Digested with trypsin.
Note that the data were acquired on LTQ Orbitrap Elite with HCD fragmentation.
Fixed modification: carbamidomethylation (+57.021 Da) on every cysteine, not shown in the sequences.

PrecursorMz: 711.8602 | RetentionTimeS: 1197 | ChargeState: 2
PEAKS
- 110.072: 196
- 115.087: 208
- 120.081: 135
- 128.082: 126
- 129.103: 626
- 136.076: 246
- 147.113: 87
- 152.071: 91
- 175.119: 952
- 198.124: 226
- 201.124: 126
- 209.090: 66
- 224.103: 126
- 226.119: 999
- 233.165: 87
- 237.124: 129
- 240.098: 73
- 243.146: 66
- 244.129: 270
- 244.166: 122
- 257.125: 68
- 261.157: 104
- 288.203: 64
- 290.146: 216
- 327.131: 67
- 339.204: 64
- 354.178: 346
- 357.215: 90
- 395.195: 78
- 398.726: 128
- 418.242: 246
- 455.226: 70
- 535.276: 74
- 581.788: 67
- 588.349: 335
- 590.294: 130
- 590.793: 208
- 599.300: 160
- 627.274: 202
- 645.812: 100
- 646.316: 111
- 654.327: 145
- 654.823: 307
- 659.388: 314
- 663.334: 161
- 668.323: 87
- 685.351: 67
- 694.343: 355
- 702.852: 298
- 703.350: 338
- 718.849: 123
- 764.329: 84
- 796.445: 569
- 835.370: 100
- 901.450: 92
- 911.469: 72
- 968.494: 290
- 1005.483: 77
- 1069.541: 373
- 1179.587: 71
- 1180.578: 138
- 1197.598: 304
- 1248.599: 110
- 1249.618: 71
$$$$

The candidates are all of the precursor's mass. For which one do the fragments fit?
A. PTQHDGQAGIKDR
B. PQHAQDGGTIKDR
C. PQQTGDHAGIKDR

C. Matches among the b and y ions: 10 for A, 9 for B and 22 for C.

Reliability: 99%
Labelled peaks: 110.072 (immonium H); 175.119 (y1); 198.124 (a2); 209.090 (b2-NH3); 226.119 (b2); 244.129 (internal-KD); 257.125 (internal-QQ); 290.146 (y2); 354.178 (b3); 357.215 (internal-IKD); 398.726 (y7²⁺); 418.242 (y3); 455.226 (b4); 535.276 (y10²⁺); 588.349 (y5); 590.294 (y11-H2O²⁺); 590.793 (y11-NH3²⁺); 599.300 (y11²⁺); 627.274 (b6); 654.327 (y12-H2O²⁺); 654.823 (y12-NH3²⁺); 659.388 (y6); 663.334 (y12²⁺); 702.852 (precursor-H2O²⁺); 703.350 (precursor-NH3²⁺); 764.329 (b7); 796.445 (y7); 835.370 (b8); 911.469 (y8); 968.494 (y9); 1005.483 (b10); 1069.541 (y10); 1179.587 (y11-H2O); 1180.578 (y11-NH3); 1197.598 (y11); 1248.599 (b12)